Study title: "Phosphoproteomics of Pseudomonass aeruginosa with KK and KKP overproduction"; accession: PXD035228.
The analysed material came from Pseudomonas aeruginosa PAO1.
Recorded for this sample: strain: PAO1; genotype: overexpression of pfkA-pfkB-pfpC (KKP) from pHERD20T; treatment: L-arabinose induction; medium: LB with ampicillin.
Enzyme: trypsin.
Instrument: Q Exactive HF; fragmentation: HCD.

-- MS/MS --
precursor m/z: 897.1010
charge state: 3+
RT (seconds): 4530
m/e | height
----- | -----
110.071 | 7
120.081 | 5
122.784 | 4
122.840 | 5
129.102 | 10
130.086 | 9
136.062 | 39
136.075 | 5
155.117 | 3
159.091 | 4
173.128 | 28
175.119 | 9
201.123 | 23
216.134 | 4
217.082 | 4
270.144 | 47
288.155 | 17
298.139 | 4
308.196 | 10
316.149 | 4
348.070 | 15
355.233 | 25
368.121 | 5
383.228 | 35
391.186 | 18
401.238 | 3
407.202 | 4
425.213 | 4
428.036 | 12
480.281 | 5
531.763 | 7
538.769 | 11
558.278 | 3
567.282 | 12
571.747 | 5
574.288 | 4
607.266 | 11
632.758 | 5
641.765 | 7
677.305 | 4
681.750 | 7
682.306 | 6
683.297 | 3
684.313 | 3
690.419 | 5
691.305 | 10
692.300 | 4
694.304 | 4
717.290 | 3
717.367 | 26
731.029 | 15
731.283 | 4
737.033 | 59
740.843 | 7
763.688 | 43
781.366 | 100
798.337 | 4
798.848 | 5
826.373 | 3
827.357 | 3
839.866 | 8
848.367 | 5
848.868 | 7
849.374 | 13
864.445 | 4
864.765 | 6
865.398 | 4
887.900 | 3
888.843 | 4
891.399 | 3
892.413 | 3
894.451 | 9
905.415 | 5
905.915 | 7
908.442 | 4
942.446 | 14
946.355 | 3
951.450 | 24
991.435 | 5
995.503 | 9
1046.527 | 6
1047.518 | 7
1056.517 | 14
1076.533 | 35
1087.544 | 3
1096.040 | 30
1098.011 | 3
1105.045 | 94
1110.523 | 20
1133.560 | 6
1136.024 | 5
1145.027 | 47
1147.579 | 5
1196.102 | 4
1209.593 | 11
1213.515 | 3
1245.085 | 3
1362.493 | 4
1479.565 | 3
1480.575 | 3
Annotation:
mz,ion
175.119,y1 +R
908.442,y10
1076.533,y12 +PA
538.769,y12^2+
574.288,y13^2+ +A
991.435,y21^2+
1145.027,y24^2+ +PPL
1245.085,y26^2+ +SL
201.123,b2 +SI
288.155,b3 +S
401.238,b4 +L
942.446,y21-H3PO4^2+
1047.518,y23-H3PO4^2+
1096.040,y24-H3PO4^2+
1136.024,y24-H2O^2+
1196.102,y26-H3PO4^2+
270.144,b3-H2O
383.228,b4-H2O
480.281,b5-H2O
690.419,b7-H2O
173.128,a2
864.445,prec-H3PO4^3+
308.196,internal-LPP
110.071,H immonium
Plausible peptides:
  SISLPPLPSATSS[+79.9663]SHAPASSSSVGASAR, probability 20%
  SISLPPLPSATSSS[+79.9663]HAPASSSSVGASAR, probability 20%
  SISLPPLPSATS[+79.9663]SSHAPASSSSVGASAR, probability 20%
  SISLPPLPSAT[+79.9663]SSSHAPASSSSVGASAR, probability 15%
Precursor neutral mass: 2688.281 Da